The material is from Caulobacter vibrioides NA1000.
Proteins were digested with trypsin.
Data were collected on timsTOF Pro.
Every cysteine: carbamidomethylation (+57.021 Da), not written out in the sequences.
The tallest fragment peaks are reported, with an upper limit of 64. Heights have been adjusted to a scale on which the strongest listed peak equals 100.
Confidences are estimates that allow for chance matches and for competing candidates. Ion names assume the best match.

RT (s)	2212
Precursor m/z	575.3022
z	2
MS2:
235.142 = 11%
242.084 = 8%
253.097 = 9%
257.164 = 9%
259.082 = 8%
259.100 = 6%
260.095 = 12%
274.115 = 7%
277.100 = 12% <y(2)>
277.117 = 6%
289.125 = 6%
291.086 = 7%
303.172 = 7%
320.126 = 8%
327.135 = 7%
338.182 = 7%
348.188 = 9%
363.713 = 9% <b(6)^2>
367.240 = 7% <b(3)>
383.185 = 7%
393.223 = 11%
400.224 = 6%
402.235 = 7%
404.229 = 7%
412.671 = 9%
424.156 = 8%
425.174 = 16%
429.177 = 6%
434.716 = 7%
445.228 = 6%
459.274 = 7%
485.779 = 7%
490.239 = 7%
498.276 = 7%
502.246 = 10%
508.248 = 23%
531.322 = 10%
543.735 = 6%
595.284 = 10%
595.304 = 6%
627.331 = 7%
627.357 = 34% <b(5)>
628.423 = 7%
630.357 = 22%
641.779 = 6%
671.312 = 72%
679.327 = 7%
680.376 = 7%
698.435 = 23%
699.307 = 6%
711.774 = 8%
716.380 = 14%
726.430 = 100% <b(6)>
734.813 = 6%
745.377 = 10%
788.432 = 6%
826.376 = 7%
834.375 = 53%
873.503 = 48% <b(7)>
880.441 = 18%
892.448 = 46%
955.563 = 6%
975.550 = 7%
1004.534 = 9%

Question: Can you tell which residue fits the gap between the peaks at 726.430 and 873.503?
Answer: The gap comes to 147.073. The residue that fits is phenylalanine (F), residue mass 147.068.

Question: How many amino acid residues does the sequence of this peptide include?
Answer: Residues: 9.

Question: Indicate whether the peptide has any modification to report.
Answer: No reportable modification.

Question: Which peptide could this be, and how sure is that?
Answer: RLPPYVFEE (confidence 90%)

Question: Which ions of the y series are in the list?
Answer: y2.

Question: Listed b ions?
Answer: b3, b5, b6 and b7.